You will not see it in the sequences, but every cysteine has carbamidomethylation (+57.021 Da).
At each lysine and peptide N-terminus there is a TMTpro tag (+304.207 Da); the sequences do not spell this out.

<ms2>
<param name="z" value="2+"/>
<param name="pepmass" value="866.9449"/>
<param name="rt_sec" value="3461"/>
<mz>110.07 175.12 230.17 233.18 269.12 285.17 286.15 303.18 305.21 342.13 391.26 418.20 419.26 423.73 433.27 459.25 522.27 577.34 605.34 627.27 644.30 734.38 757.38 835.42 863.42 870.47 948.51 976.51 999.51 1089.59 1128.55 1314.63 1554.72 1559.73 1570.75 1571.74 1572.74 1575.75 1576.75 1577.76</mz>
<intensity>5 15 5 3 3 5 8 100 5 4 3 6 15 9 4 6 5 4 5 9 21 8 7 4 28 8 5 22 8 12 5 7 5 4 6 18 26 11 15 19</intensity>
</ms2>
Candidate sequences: {"NWEEIIPEDQR": "99%"}
Mods: only the fixed ones; Theoretical neutral mass: 1731.8753 Da; Precursor error: -0.0 ppm; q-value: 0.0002; Protein match: Chromodomain-helicase-DNA-binding protein 1 (CHD1, O14646); Position in protein: 1042-1052; Protein's organism: Homo sapiens; Measured neutral mass: 1731.875 Da; Order not shown by the fragments: P7-E8
Ion assignments: 175.12 y1, 285.17 y2-18, 286.15 y2-17, 303.18 y2, 305.21 whole tag, 342.13 PED internal, 391.26 a1, 418.20 y3, 419.26 b1, 577.34 a2, 605.34 b2, 627.27 y5-17, 644.30 y5, 734.38 b3, 757.38 y6, 835.42 a4, 863.42 b4, 870.47 y7, 948.51 a5, 976.51 b5, 999.51 y8, 1089.59 b6, 1128.55 y9, 1314.63 y10

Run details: Sample species: Homo sapiens. Sample conditions: material: cells. The protease used was trypsin. Spectra were acquired by HCD fragmentation.